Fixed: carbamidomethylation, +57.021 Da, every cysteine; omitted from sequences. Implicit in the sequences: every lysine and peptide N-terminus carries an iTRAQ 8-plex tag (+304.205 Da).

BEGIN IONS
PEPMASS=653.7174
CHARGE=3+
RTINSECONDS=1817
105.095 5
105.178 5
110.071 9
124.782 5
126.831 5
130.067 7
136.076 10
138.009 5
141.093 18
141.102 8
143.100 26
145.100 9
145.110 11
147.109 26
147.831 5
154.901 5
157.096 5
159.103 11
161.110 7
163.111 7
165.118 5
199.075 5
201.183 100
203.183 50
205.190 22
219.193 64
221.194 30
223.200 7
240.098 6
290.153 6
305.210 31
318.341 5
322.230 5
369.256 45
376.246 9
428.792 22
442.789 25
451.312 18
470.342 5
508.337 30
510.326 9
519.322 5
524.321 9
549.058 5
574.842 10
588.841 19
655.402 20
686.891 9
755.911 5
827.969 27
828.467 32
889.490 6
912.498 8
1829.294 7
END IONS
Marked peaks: 451.312: y_1, 508.337: y_2, 655.402: y_3, 912.498: y_5, 369.256: b_1++, 442.789: b_2++, 524.321: b_3++, 588.841: b_4++, 136.076: immonium Y, 305.210: intact tag
Sequence: KFYEQFGK (confidence 0.99)
Mods: only the fixed ones
Chemical formula: C72[13C]21H143N20[15N]3O22
Theoretical neutral mass: 1958.1394 Da
Error: -4.6 ppm
Share of listed intensity explained: 25%
Cleavages seen: 7 of 7
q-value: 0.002

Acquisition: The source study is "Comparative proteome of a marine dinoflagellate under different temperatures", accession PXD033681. The origin of the sample is Prorocentrum donghaiense. Proteins were subjected to digestion with trypsin. Data were collected with HCD fragmentation on Q Exactive.